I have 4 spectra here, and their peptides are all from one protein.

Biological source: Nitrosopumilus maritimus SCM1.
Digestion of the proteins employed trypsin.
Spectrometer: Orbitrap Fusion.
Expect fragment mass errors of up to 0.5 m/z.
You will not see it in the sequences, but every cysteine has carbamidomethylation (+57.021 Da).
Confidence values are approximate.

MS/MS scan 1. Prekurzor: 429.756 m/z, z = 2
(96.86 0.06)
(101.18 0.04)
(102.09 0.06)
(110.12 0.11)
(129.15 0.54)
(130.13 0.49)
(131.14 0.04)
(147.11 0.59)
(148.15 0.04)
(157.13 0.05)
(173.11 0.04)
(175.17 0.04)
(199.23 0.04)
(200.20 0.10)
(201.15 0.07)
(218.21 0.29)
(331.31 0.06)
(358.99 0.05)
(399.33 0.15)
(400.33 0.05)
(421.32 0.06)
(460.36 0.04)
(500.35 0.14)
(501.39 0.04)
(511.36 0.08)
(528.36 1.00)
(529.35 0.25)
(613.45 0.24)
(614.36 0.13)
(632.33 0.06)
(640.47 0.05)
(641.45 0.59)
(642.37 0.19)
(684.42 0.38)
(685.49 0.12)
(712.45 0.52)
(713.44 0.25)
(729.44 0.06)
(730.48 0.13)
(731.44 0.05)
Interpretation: RLEEIAK
Estimated probability: 99%
Other contenders: none close
Assigned peaks:
ion	m/z
y1	147.11
y2	218.21
y3	331.31
y4	460.36
b3	399.33
b4	528.36
b5	641.45
b6	712.45
y2-H2O	200.20
b4-NH3	511.36
a1	129.15
a4	500.35
a5	613.45
b3 isotope	400.33
b4 isotope	529.35
b5 isotope	642.37
b6 isotope	713.44

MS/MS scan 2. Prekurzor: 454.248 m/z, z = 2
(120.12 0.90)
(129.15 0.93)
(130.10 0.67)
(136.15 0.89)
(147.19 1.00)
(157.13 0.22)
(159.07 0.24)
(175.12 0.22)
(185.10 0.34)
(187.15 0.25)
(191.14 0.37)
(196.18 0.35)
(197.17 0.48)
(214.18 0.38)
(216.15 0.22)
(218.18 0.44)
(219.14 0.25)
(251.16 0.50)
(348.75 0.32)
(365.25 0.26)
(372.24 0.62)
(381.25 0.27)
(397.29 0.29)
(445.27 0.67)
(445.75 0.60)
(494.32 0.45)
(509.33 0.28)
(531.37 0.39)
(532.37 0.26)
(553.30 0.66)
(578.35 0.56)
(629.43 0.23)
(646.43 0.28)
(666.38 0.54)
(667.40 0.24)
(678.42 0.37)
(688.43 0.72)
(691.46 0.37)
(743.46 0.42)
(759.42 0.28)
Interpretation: QILGDYAK
Estimated probability: 99%
Other contenders: none close
Assigned peaks:
ion	m/z
y1	147.19
y2	218.18
y3	381.25
y5	553.30
y6	666.38
y1-H2O	129.15
b5-H2O	509.33
a2	214.18
precursor-H2O^2	445.27
Imm-Y	136.15
y6 isotope	667.40

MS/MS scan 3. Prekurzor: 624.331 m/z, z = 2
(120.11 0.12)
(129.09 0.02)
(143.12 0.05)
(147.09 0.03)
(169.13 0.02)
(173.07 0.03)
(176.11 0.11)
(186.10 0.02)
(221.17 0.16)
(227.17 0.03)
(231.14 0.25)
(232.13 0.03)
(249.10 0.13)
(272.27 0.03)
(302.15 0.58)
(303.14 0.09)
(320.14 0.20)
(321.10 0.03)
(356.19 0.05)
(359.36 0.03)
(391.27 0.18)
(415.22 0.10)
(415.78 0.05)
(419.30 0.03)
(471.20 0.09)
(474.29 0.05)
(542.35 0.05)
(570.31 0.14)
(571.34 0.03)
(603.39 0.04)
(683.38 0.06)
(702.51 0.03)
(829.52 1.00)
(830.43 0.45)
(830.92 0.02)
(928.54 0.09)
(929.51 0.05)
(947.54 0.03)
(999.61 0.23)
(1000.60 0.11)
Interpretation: FTAVPEEDVIK
Estimated probability: 99%
Other contenders: none close
Assigned peaks:
ion	m/z
y1	147.09
y3	359.36
y4	474.29
y5	603.39
y7	829.52
y7^2	415.22
y8	928.54
y9	999.61
b2	249.10
b3	320.14
b4	419.30
y1-H2O	129.09
b2-H2O	231.14
a2	221.17
a4	391.27
b3-H2O or y5^2	302.15
y7 isotope	830.43
y8 isotope	929.51
y9 isotope	1000.60

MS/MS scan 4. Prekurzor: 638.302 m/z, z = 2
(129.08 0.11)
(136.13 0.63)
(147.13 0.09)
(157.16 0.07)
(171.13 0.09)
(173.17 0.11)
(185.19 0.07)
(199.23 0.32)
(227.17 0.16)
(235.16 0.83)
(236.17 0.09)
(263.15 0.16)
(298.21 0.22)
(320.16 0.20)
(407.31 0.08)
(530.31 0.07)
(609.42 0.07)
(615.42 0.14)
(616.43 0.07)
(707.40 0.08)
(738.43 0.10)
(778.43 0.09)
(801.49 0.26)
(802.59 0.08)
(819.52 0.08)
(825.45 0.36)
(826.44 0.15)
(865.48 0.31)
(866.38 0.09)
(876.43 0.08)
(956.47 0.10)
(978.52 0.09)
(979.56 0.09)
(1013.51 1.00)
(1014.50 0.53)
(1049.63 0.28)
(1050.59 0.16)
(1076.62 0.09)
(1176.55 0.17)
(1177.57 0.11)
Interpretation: VYGMSESDFLK
Estimated probability: 99%
Other contenders: none close
Assigned peaks:
ion	m/z
y1	147.13
y3	407.31
y5	609.42
y6	738.43
y7	825.45
y8	956.47
y9	1013.51
y10	1176.55
b2	263.15
b3	320.16
y1-H2O	129.08
a2	235.16
Imm-Y	136.13
y7 isotope	826.44
y9 isotope	1014.50
y10 isotope	1177.57

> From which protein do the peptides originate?
Replication factor C small subunit (Nmar_0240, A9A308).

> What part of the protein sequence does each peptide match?
QILGDYAK (62-69), FTAVPEEDVIK (159-169), RLEEIAK (170-176), VYGMSESDFLK (256-266).

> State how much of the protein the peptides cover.
Covered residues: 37/316 (12%).